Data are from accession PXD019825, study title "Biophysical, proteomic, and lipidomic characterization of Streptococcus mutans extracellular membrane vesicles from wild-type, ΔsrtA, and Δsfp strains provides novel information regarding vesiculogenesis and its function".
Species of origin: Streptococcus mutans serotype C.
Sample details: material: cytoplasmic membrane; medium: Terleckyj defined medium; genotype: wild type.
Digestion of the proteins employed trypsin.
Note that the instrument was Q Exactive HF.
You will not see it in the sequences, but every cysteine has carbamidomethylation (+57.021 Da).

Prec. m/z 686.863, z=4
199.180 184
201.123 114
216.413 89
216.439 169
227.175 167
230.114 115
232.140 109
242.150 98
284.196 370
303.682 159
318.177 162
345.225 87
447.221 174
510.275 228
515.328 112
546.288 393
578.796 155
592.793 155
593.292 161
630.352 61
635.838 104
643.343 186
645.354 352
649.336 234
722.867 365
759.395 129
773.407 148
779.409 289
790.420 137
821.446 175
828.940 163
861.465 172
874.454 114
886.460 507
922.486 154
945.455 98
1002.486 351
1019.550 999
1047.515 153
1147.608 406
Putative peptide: FRVVSGASENHLFLVDVTQVVENGK [secure, 99%]
Mods: none
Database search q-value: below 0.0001
What each peak is: 318.177 [y3], 447.221 [y4], 546.288 [y5], 592.793 [b11++], 593.292 [b11++ 13C], 645.354 [y6], 649.336 [b12++], 722.867 [b13++], 773.407 [y7], 779.409 [b14++], 828.940 [b15++], 874.454 [y8], 886.460 [b16++], 1047.515 [b10]
Probably mixed in: LLGAPTGFDITIR, charge 2, m/z 687.39; its peaks: 227.175 [b2], 284.196 [b3], 821.446 [y7], 1019.550 [y9], 1147.608 [y11]